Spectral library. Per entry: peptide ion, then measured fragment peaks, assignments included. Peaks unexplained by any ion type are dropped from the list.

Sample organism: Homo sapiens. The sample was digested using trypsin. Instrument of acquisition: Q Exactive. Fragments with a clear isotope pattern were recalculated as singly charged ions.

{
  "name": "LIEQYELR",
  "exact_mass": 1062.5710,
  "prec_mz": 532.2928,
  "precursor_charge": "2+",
  "mz_values": [837.407,199.180,708.363,227.175,950.489,175.119,580.304,288.201,136.075,417.246,158.092,102.055],
  "intensity_values": [100,65,14,13,11,11,10,7,5,3,2,2],
  "annotation": ["y6","a2","y5","b2","y7","y1","y4","y2","imm. Y","y3","y1-NH3","imm. E"]
}
Conf.: very high

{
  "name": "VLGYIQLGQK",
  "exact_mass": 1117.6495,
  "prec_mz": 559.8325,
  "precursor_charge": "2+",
  "mz_values": [906.503,185.165,686.423,213.160,1019.585,573.333,147.113,136.076,445.277,270.182,334.175,129.103,171.113,332.189],
  "intensity_values": [100,59,25,20,8,6,6,6,5,4,4,4,3,2],
  "annotation": ["y8","a2","y6","b2","y9","y5","y1","imm. Y","y4","b3","int LGY","y1-H2O","int LG","y3"]
}
Conf.: very high

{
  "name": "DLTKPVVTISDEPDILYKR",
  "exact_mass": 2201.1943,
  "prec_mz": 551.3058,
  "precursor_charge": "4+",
  "mz_values": [904.524,1235.625,1015.555,201.123,187.144,1348.713,654.381,1148.593,753.449,1449.744,836.487,579.360,466.276,203.067,854.504,171.149,692.444,229.118,1217.610,215.139,517.286,197.129,332.107,175.119,230.150,296.196,807.466,213.087,175.071,102.055,346.726,217.082,245.076,169.134,1033.565,872.980,626.385,424.289,325.222,303.214,199.144,418.747,330.164],
  "intensity_values": [100,95,38,36,28,21,21,19,17,16,15,14,13,12,12,10,10,8,7,7,6,6,6,6,6,6,6,5,5,5,4,4,4,4,4,3,3,2,2,2,2,2,1],
  "annotation": ["y7","y10","y8-H2O","a2","int LT-CO","y11","b6","y9","b7","y12","b8-H2O","y4","y3","int SD","b8","int VV-CO","y5","b2","y10-H2O","int LT","y8++","int PV","int SDE","y1","int TK","int PVV","y6","int PD","int SD-CO","imm. E","y5++","int DE-CO","int DE","int PV-CO","y8","y15++","a6","int KPVV","int KPV","y2","int VV","b8-H2O++","b3"]
}
Conf.: very high